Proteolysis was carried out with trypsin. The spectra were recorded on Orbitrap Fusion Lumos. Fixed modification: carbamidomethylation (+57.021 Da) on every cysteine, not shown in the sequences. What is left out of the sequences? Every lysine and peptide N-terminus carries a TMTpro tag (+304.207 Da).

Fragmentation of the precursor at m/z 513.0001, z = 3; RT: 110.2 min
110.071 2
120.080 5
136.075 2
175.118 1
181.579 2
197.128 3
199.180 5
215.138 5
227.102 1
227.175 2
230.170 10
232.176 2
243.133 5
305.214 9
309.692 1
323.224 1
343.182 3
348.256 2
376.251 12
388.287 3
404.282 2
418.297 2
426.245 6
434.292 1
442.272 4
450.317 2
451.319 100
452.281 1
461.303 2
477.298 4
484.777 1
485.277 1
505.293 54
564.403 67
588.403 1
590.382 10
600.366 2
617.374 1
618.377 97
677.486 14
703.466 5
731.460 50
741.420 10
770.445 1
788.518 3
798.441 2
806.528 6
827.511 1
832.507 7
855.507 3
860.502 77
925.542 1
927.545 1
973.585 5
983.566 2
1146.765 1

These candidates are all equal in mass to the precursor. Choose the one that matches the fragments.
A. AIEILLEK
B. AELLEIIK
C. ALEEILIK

Choose B, AELLEIIK. How many b and y ions match? 5 for A, 10 for B and 7 for C.

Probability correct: 0.99
What each peak is:
- y(1), 451.319
- b(3), 618.377
- b(5), 860.502
- y(2), 564.403
- b(2), 505.293
- b(4), 731.460
- y(3), 677.486
- b(1), 376.251
- a(3), 590.382
- tag ion, 305.214
- a(5), 832.507
- y(4), 806.528
- b(6), 973.585
- internal EL-CO, 215.138
- internal EL, 243.133
- a(4), 703.466
- internal LL-CO, 199.180
- a(2), 477.298
- y(4)-H2O, 788.518
- a(1), 348.256
- internal LL, 227.175
- b(3)-H2O, 600.366
- y(1)-NH3, 434.292